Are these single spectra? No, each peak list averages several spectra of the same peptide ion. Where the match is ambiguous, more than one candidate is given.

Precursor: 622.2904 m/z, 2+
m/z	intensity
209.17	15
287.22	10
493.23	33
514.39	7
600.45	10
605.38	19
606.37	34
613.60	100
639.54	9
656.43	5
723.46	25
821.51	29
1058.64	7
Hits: {"GGATHVDIAC(cam)DK": "highly likely, 90%"}
PTMs: carbamidomethylation on C10 | Elemental formula: C50H82N16O19S | Intensity explained: 69% | Cleavages seen: 4 of 11 | Order not shown by the fragments: G1-A3, H5-D7, A9-K12
Assignments: 287.22: b4, 493.23: y4, 606.37: y5, 613.60: precursor-H2O++, 723.46: a8, 1058.64: y9

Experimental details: The specimen is from Zea mays. MS/MS fragmentation: HCD. Fragment masses are of low resolution, good to about 0.5 m/z.